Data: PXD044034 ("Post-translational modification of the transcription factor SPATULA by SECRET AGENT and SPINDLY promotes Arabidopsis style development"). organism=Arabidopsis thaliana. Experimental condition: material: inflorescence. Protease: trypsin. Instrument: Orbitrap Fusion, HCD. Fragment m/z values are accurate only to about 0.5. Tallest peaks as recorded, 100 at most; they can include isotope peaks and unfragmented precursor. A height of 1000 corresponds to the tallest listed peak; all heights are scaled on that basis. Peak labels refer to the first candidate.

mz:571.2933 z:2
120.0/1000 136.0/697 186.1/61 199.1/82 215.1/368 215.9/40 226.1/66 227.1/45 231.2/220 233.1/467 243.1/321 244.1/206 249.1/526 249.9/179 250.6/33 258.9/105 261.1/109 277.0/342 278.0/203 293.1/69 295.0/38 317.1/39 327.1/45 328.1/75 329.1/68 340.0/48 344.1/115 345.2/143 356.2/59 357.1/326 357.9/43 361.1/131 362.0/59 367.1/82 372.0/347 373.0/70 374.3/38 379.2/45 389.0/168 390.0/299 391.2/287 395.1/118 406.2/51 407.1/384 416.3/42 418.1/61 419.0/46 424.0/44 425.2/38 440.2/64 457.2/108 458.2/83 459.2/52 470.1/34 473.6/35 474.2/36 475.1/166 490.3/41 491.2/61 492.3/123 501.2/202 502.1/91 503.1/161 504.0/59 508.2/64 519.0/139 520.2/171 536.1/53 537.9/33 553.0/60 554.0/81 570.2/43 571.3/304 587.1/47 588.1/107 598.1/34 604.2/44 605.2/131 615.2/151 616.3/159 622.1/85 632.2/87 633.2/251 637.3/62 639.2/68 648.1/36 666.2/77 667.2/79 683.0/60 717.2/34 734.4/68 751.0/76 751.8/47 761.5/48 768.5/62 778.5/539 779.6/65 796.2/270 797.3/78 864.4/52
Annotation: 233.1 y2 +LT | 277.0 b2 +EF | 390.0 b3 +L | 519.0 b4 +E | 633.2 b5 +N | 796.2 b6 +Y | 215.1 y2-H2O | 734.4 y6-H2O | 501.2 b4-H2O | 615.2 b5-H2O | 249.1 a2 | 605.2 a5 or y5-H2O | 136.0 imm(Y) | 502.1 b4-H2O 13C | 797.3 b6 13C
Proposed sequence: EFLENYLLT (confidence 0.99)
Modifications: none | Chemical formula: C54H80N10O17 | Monoisotopic mass: 1140.5703 Da | Cleavages seen: 6 of 8 | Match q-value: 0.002 | Protein match: Maltose/maltodextrin-binding periplasmic protein (malE, P0AEX9) | Position in protein: 304-312 | Species: Escherichia coli | Measured neutral mass: 1140.572 Da | Termini: one end was not made by the enzyme | Order not shown by the fragments: E1-F2, L8-T9